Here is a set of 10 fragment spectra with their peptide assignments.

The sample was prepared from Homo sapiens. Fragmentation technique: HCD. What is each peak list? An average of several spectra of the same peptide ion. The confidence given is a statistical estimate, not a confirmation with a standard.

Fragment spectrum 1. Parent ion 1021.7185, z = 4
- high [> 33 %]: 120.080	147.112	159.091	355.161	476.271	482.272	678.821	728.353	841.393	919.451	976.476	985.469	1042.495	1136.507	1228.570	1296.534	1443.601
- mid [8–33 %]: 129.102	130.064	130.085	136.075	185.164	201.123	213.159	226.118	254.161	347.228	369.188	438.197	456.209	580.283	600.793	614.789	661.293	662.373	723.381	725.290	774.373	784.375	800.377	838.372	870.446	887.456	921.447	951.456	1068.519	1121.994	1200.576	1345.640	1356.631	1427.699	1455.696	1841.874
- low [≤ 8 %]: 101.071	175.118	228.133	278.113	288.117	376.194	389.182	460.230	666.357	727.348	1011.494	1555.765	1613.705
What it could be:
1. RPDLPSGFDGWQVVDATPQETSSGIFC(+57.02)C(+57.02)GPC(+57.02)SVESIK | 99%
Organism: Homo sapiens
Fragment ions:
y1: 147.112
y3: 347.228
y4: 476.271
y6: 662.373
y8: 919.451
y8^2: 460.230
y9: 976.476
y10: 1136.507
y11: 1296.534
y12: 1443.601
y14: 1613.705
y20^2: 1121.994
b2: 254.161
b3: 369.188
b4: 482.272
b6: 666.357
b7: 723.381
b8: 870.446
b9: 985.469
b10: 1042.495
b11: 1228.570
b11^2: 614.789
b12: 1356.631
b12^2: 678.821
b13: 1455.696
b13^2: 728.353
b17: 1841.874
b17^2: 921.447
y1-H2O: 129.102
y1-NH3: 130.085
a11: 1200.576
a13: 1427.699
SI internal: 201.123
PQ internal: 226.118
QV internal: 228.133
DAT internal: 288.117
PQE internal: 355.161
PSGF internal: 389.182
TPQE internal: 456.209
Q immonium: 101.071
F immonium: 120.080
W immonium: 159.091

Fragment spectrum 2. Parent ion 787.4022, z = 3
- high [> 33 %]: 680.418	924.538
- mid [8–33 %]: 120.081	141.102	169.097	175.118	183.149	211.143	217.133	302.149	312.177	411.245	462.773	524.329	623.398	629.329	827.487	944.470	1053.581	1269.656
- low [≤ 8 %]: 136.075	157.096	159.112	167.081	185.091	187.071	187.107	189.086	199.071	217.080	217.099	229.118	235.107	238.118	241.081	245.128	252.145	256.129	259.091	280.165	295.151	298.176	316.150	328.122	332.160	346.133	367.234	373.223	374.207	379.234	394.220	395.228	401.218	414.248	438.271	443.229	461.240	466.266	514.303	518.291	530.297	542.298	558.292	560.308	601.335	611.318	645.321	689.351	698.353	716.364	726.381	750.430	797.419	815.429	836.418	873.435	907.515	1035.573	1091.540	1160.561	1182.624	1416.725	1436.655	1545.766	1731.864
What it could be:
1. APSPLYSVEFSEEPFGVIVHR | 98%
Fragment ions:
y1: 175.118
y2: 312.177
y3: 411.245
y4: 524.329
y5: 623.398
y6: 680.418
y7: 827.487
y7^2: 414.248
y8: 924.538
y8^2: 462.773
y9: 1053.581
y10: 1182.624
y11: 1269.656
y12: 1416.725
y13: 1545.766
y15: 1731.864
b2: 169.097
b3: 256.129
b5: 466.266
b6: 629.329
b7: 716.364
b8: 815.429
b9: 944.470
b10: 1091.540
b13: 1436.655
y2-NH3: 295.151
y3-NH3: 394.220
y8-NH3: 907.515
y9-H2O: 1035.573
y9-H2O^2: 518.291
b3-H2O: 238.118
b6-H2O: 611.318
b7-H2O: 698.353
b8-H2O: 797.419
b11-H2O: 1160.561
a2: 141.102
a5: 438.271
a6: 601.335
GV internal: 157.096
SV-CO internal: 159.112
PS-H2O internal: 167.081
PL-CO internal: 183.149
PS internal: 185.091
SV internal: 187.107
SE-CO internal: 189.086
SE-H2O internal: 199.071
PL internal: 211.143
SE internal: 217.080
FS-H2O internal: 217.099
PF-CO internal: 217.133
VE internal: 229.118
FS internal: 235.107
EE-H2O internal: 241.081
PF internal: 245.128
EE internal: 259.091
SPL-H2O internal: 280.165
SPL internal: 298.176
PFG internal: 302.149
SVE internal: 316.150
PLY internal: 374.207
PSPL internal: 395.228
PFGV internal: 401.218
SPLY internal: 461.240
PFGVI internal: 514.303
PSPLY internal: 558.292
PLYSV internal: 560.308
PSPLYS internal: 645.321
PLYSVE internal: 689.351
F immonium: 120.081
Y immonium: 136.075

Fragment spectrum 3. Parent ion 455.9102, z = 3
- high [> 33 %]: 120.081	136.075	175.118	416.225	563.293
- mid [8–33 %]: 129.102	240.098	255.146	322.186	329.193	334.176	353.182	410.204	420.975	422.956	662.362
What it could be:
1. EQLGYIVFSGPR | 90%
Organism: Homo sapiens
Fragment ions:
y1: 175.118
y3: 329.193
y4: 416.225
y5: 563.293
y6: 662.362
y2-NH3: 255.146
b2-H2O: 240.098
b3-H2O: 353.182
b4-H2O: 410.204
LGY internal: 334.176
F immonium: 120.081
Y immonium: 136.075

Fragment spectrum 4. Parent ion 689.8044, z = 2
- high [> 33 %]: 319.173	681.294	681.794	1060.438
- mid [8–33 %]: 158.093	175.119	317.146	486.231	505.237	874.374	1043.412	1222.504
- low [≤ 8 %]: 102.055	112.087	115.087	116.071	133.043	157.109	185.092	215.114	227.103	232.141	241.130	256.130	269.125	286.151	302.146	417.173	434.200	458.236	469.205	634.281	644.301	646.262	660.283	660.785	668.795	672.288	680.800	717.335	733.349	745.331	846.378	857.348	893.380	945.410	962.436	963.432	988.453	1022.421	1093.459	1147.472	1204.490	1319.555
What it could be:
1. REAEC(+57.02)VEADSGR | 99%
Fragment ions:
y1: 175.119
y2: 232.141
y3: 319.173
y4: 434.200
y5: 505.237
y6: 634.281
y7: 733.349
y8: 893.380
y9: 1022.421
y10: 1093.459
y11: 1222.504
b2: 286.151
b4: 486.231
b5: 646.262
b6: 745.331
b7: 874.374
b8: 945.410
b9: 1060.438
b10: 1147.472
b11: 1204.490
y1-H2O: 157.109
y1-NH3: 158.093
y2-NH3: 215.114
y3-NH3: 302.146
y4-NH3: 417.173
b2-NH3: 269.125
b4-NH3: 469.205
b7-NH3: 857.348
b9-NH3: 1043.412
a4: 458.236
a6: 717.335
a7: 846.378
precursor-H2O^2: 680.800
precursor-NH3^2: 681.294
E immonium: 102.055
R-NH3 immonium: 112.087
C(cam) immonium: 133.043
precursor-NH3^2 iso1: 681.794

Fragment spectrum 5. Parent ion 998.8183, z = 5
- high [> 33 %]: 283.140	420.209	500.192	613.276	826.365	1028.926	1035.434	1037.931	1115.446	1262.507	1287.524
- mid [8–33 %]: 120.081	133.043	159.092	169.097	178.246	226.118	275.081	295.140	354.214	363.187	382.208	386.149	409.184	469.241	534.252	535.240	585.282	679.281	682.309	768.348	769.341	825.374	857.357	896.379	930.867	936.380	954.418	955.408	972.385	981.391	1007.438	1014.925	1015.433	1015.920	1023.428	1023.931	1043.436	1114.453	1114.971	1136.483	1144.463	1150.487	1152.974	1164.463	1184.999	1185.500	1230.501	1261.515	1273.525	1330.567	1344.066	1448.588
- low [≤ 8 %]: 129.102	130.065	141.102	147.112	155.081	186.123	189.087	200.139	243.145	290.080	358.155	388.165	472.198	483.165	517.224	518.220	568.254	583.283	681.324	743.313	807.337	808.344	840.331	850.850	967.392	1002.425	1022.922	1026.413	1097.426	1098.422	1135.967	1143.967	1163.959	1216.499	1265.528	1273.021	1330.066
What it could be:
1. TSC(+57.02)SSRPC(+57.02)VPPSC(+57.02)HSC(+57.02)TLPGAC(+57.02)NIPANVSNC(+57.02)NWFC(+57.02)EGSFNGSEK | 99%
Organism: Homo sapiens
Fragment ions:
y1: 147.112
y3: 363.187
y4: 420.209
y5: 534.252
y6: 681.324
y7: 768.348
y8: 825.374
y9: 954.418
y10: 1114.453
y11: 1261.515
b2: 189.087
b6: 679.281
b9: 1035.434
b9^2: 518.220
b14^2: 807.337
b15^2: 850.850
b16^2: 930.867
b17^2: 981.391
b18^2: 1037.931
b20^2: 1114.971
b21^2: 1150.487
b22^2: 1230.501
b23^2: 1287.524
b24^2: 1344.066
b24^3: 896.379
y1-H2O: 129.102
y5-NH3: 517.224
y8-NH3: 808.344
y10-NH3: 1097.426
y20-NH3^2: 1143.967
b17-H2O^2: 972.385
b18-H2O^2: 1028.926
a9: 1007.438
PA-CO internal: 141.102
PG internal: 155.081
PA internal: 169.097
PGA internal: 226.118
C(+57.02)N internal: 275.081
PAN internal: 283.140
C(+57.02)E internal: 290.080
PANV internal: 382.208
PGAC(+57.02) internal: 386.149
C(+57.02)NI internal: 388.165
PANVS internal: 469.241
PGAC(+57.02)N internal: 500.192
PANVSN internal: 583.283
PGAC(+57.02)NI internal: 613.276
F immonium: 120.081
C(cam) immonium: 133.043
W immonium: 159.092
y7 iso1: 769.341
y10-NH3 iso1: 1098.422
y20-NH3^2 iso1: 1144.463

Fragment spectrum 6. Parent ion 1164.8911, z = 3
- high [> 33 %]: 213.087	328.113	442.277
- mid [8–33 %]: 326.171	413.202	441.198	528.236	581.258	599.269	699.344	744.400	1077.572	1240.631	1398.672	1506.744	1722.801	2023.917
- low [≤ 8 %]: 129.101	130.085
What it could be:
1. DPDLSAVSALMEQINSVSEHEYSFVSSQPLGR | 90%
Organism: Homo sapiens
Fragment ions:
y4: 442.277
y7: 744.400
y10: 1077.572
y11: 1240.631
y13: 1506.744
y15: 1722.801
b2: 213.087
b3: 328.113
b4: 441.198
b5: 528.236
b6: 599.269
b6-H2O: 581.258
a4: 413.202
PDL internal: 326.171

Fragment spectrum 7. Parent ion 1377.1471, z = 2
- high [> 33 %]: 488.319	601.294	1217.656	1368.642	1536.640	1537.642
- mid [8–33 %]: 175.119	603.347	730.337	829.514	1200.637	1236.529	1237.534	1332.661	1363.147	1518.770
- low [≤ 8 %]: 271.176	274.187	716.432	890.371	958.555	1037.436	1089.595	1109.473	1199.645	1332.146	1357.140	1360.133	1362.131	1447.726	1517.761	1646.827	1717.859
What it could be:
1. SRELDEC(+57.02)FAQANDQMEILDSLIR | 99%
Organism: Homo sapiens
Fragment ions:
y1: 175.119
y4: 488.319
y5: 603.347
y6: 716.432
y7: 829.514
y8: 958.555
y9: 1089.595
y10: 1217.656
y13: 1517.761
b5: 601.294
b6: 730.337
b7: 890.371
b8: 1037.436
b10: 1236.529
b13: 1536.640
y2-NH3: 271.176
y10-H2O: 1199.645
y10-NH3: 1200.637
precursor-NH3^2: 1368.642
b10 iso1: 1237.534
y13 iso1: 1518.770
b13 iso1: 1537.642

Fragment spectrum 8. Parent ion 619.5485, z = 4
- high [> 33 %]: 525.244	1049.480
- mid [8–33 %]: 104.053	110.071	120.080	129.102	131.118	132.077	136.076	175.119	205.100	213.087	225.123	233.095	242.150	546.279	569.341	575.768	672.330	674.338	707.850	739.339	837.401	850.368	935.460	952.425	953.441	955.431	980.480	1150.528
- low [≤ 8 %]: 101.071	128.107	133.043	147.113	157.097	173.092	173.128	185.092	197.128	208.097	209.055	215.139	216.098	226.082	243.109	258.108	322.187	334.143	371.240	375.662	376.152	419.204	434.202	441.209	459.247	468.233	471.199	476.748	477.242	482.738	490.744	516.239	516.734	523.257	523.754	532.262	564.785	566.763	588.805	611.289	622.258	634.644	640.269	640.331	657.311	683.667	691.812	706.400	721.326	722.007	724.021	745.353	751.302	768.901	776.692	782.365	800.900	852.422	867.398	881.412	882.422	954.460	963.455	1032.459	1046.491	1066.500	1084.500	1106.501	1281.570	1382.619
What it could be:
1. IQEASHSQVLTMTPDYQSHFR | 99%
Organism: Homo sapiens
Fragment ions:
y1: 175.119
y2: 322.187
y3: 459.247
y4: 546.279
y5: 674.338
y6: 837.401
y6^2: 419.204
y7: 952.425
y8: 1049.480
y8^2: 525.244
y9: 1150.528
y9^2: 575.768
y10: 1281.570
y11: 1382.619
y11^2: 691.812
y13^3: 532.262
y19^3: 745.353
b2: 242.150
b8: 881.412
b8^2: 441.209
b9: 980.480
b9^2: 490.744
y5-NH3: 657.311
y8-NH3: 1032.459
y8-H2O^2: 516.239
y8-NH3^2: 516.734
y9-H2O^2: 566.763
b2-NH3: 225.123
b9-NH3: 963.455
b11-H2O^2: 588.805
PD-CO internal: 185.092
LT-H2O internal: 197.128
TM-CO internal: 205.100
PD internal: 213.087
LT internal: 215.139
SQ internal: 216.098
TM internal: 233.095
QE internal: 258.108
TMT internal: 334.143
PDY internal: 376.152
Q immonium: 101.071
M immonium: 104.053
H immonium: 110.071
F immonium: 120.080
Y immonium: 136.076
b8 iso1: 882.422
y7 iso1: 953.441
y7 iso2: 954.460

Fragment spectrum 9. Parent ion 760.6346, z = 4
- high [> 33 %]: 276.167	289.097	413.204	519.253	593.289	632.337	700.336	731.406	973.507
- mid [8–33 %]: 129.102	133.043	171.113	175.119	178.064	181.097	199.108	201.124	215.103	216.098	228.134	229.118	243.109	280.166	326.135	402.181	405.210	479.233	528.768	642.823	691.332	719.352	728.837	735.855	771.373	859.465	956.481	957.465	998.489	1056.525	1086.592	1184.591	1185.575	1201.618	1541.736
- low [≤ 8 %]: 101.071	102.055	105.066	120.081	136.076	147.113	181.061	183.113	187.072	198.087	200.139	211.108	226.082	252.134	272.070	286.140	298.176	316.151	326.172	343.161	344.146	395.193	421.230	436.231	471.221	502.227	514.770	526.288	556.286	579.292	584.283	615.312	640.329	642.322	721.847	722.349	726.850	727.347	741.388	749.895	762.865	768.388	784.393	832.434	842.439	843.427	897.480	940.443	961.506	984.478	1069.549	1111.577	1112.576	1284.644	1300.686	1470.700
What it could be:
1. C(+57.02)QLGDRLNVEVDAAPTVDLNQVLNETR | 99%
Organism: Homo sapiens
Fragment ions:
y1: 175.119
y2: 276.167
y3: 405.210
y4: 519.253
y5: 632.337
y6: 731.406
y7: 859.465
y8: 973.507
y9: 1086.592
y10: 1201.618
y11: 1300.686
y13^2: 749.895
b2: 289.097
b3: 402.181
b8: 957.465
b8^2: 479.233
b9: 1056.525
b9^2: 528.768
b10: 1185.575
b10^2: 593.289
b11: 1284.644
b11^2: 642.823
b12^2: 700.336
b13: 1470.700
b13^2: 735.855
b14: 1541.736
b14^2: 771.373
y4-NH3: 502.227
y5-NH3: 615.312
y7-NH3: 842.439
y7-H2O^2: 421.230
y8-NH3: 956.481
y10-NH3: 1184.591
y13-NH3^2: 741.388
b2-NH3: 272.070
b7-H2O^2: 413.204
b10-H2O^2: 584.283
b12-H2O^2: 691.332
b13-H2O^2: 726.850
b13-NH3^2: 727.347
b14-NH3^2: 762.865
a1: 133.043
LG internal: 171.113
PT-H2O internal: 181.097
TV-H2O internal: 183.113
DA internal: 187.072
PT internal: 199.108
LN-CO internal: 200.139
TV internal: 201.124
VE-H2O internal: 211.108
VD internal: 215.103
LN internal: 228.134
VE internal: 229.118
NQ internal: 243.109
PTV-H2O internal: 280.166
LGD internal: 286.140
PTV internal: 298.176
TVD internal: 316.151
EVD-H2O internal: 326.135
NVE internal: 343.161
EVD internal: 344.146
DLNQ internal: 471.221
PTVDL internal: 526.288
PTVDLN internal: 640.329
Q immonium: 101.071
E immonium: 102.055

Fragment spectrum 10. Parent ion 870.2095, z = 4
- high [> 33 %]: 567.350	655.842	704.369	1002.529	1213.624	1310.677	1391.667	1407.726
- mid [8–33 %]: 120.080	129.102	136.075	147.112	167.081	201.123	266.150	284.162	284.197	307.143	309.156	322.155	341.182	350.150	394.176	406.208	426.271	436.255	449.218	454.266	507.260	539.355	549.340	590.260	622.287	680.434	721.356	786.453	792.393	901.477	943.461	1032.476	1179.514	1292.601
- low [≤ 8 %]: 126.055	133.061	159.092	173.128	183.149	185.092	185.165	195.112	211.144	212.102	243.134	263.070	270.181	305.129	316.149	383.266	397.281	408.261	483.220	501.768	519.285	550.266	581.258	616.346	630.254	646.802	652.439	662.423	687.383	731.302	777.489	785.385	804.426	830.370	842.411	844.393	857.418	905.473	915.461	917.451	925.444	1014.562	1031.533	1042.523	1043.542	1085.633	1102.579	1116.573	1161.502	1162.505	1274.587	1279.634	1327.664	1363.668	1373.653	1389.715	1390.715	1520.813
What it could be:
1. WYVTGPGGVDM(+15.99)LVPSVGLIIPPPNPLAVDLSC(+57.02)K | 95%
Organism: Homo sapiens
Fragment ions:
y1: 147.112
y2: 307.143
y3: 394.176
y4: 507.260
y5: 622.287
y6: 721.356
y7: 792.393
y8: 905.473
y9: 1002.529
y9^2: 501.768
y10: 1116.573
y11: 1213.624
y12: 1310.677
y12^2: 655.842
y13: 1407.726
y13^2: 704.369
y14: 1520.813
b2: 350.150
b3: 449.218
b4: 550.266
b9: 917.451
b10: 1032.476
b11: 1179.514
b12: 1292.601
b13: 1391.667
y1-H2O: 129.102
y13-H2O: 1389.715
y13-NH3: 1390.715
b11-H2O: 1161.502
b12-H2O: 1274.587
b13-CH4SO: 1327.664
b13-H2O: 1373.653
a2: 322.155
a13: 1363.668
PS-H2O internal: 167.081
VT-CO internal: 173.128
IP-CO internal: 183.149
PS internal: 185.092
PP internal: 195.112
VT internal: 201.123
IP internal: 211.144
PN internal: 212.102
DM(+15.99) internal: 263.070
VPS-H2O internal: 266.150
VGL internal: 270.181
VPS internal: 284.162
GLI internal: 284.197
PPN internal: 309.156
DLS internal: 316.149
PSVG internal: 341.182
VGLI internal: 383.266
GLII internal: 397.281
PPPN internal: 406.208
PSVGL internal: 454.266
PPNPL internal: 519.285
PSVGLI internal: 567.350
PPPNPL internal: 616.346
Y immonium: 136.075
W immonium: 159.092
b11-H2O iso1: 1162.505